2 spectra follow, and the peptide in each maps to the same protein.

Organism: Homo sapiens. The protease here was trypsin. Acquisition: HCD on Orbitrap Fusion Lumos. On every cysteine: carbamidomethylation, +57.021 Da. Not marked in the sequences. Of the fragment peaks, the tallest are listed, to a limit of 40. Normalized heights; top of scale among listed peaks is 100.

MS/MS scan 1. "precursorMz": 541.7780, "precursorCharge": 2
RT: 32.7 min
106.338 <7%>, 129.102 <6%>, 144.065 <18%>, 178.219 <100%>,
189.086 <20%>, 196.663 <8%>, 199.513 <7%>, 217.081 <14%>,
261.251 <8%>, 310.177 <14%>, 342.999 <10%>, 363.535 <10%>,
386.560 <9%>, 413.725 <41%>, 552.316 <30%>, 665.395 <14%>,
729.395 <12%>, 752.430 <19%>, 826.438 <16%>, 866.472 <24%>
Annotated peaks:
310.177 → y2 +YK
552.316 → y3 +K(+114.04)
665.395 → y4 +I
752.430 → y5 +S
866.472 → y6 +N
217.081 → b2 +DT
129.102 → y1-H2O
189.086 → a2
Shortlist:
1) DTNSIK(+114.04)YK, probability 0.99

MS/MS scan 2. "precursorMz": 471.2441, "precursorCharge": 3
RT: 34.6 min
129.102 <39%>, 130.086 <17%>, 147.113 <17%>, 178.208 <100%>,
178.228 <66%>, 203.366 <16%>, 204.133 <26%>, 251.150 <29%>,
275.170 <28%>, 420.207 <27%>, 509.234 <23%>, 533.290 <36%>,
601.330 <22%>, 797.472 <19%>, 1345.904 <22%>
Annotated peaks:
147.113 → y1 +K
204.133 → y2 +G
420.207 → y4 +SE
533.290 → y5 +L
251.150 → b2 +HL
509.234 → b4 +EE
129.102 → y1-H2O
130.086 → y1-NH3
Shortlist:
1) HLEEK(+114.04)QLSEGK, probability 0.99

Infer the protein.
Gem-associated protein 5 (GEMIN5, Q8TEQ6).